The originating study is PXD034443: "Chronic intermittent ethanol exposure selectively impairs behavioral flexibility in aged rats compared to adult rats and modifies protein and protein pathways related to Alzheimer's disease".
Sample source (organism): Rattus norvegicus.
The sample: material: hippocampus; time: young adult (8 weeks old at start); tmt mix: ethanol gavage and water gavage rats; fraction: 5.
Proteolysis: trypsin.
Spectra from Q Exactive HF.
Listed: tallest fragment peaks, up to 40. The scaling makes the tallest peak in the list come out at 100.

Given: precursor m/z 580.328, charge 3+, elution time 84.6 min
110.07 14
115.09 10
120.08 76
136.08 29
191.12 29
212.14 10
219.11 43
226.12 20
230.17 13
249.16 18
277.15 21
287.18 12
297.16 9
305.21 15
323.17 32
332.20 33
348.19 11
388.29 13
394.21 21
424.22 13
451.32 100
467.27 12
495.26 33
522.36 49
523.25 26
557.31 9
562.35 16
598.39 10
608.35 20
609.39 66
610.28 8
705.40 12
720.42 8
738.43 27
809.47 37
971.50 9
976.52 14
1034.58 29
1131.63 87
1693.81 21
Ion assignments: 451.32 [y1]; 522.36 [y2]; 609.39 [y3]; 738.43 [y4]; 809.47 [y5]; 1034.58 [y7]; 1131.63 [y8]; 219.11 [b2]; 332.20 [b3]; 495.26 [b4]; 608.35 [b5]; 705.40 [b6]; 720.42 [y4-H2O]; 557.31 [y8-H2O++]; 191.12 [a2]; 467.27 [a4]; 226.12 [PQ internal]; 249.16 [IY-CO internal]; 277.15 [IY internal]; 297.16 [PQA internal]; 323.17 [PPQ internal]; 348.19 [AIY internal]; 394.21 [PPQA internal]; 523.25 [PPQAE internal]; 610.28 [PPQAES internal]; 120.08 [Imm-F]; 136.08 [Imm-Y]; 305.21 [tag ion]
Call: FAIYLPPQAESAK[+304.2071], confident, 99%
Mods: a TMTpro tag on K13
Elemental formula: C76[13C]7H128N16[15N]2O22
Calculated monoisotopic mass: 1737.9626 Da
Share of listed intensity explained: 85%
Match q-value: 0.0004
Residues whose order the peaks leave open: F1-A2, P7-Q8